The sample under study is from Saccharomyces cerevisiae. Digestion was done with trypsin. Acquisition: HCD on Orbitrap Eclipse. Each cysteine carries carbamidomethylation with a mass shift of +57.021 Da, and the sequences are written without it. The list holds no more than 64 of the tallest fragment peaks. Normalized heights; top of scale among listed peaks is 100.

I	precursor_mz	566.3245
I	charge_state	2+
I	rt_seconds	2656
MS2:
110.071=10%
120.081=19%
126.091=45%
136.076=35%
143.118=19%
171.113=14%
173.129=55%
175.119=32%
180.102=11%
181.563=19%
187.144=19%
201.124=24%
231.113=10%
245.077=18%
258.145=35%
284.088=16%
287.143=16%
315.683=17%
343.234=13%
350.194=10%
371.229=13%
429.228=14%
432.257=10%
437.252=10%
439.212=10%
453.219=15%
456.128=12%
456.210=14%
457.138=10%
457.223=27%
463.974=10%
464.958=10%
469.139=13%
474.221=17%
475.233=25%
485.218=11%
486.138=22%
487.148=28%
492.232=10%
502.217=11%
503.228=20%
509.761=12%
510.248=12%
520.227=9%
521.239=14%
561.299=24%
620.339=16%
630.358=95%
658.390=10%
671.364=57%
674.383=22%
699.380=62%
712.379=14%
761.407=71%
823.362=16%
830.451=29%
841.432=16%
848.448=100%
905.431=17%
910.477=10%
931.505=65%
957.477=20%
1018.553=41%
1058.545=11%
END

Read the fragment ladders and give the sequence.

Precursor record: m/z 566.3245 | charge 2+ | neutral mass 1130.634 Da.

Take water plus a proton (19.018) as the start and read the y series from the C-terminus:
y1 175.119: +156.101 = R
y3 432.257: +257.138 = a gap (could be E + K, or R + T, in either order)
y4 561.299: +129.042 = E
y5 674.383: +113.084 = L/I
y7 848.448: +174.065 = a mass that would fit S + S
y9 1018.553: +170.105 = a gap (could be A + V, or G + L/I, in either order)
Last y -> MH+ (whole peptide): 113.09 = L/I

The b ions, taken from the N-terminus, build up from a proton (1.007):
b2 171.113: +170.106 = a gap (could be A + V, or G + L/I, in either order)
b4 371.229: +200.116 = a gap (could be L/I + S, or T + V, in either order)

b 171.113 plus y 1018.553 differs from the neutral mass plus two protons by 57.02 = G
b 171.113 plus y 848.448 differs from the neutral mass plus two protons by 113.09 = L/I
b 371.229 plus y 848.448 differs from the neutral mass plus two protons by 87.03 = S
b 371.229 plus y 674.383 differs from the neutral mass plus two protons by 87.04 = S

So far the sequence reads LGLSSLE<gap 257.138>R, with masses in place of the unread parts. Each L may be isoleucine.

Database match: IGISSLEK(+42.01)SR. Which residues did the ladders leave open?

Gap 257.138 -> K(+42.01)S (257.138)
The whole peptide comes to 1130.630 Da, against 1130.634 measured.

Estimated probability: 0.99
Fragment matches:
- 175.119: y1
- 432.257: y3
- 561.299: y4
- 674.383: y5
- 848.448: y7
- 1018.553: y9
- 171.113: b2
- 371.229: b4
- 143.118: a2
- 343.234: a4
- 258.145: internal-GIS
- 126.091: imm K(ac)-17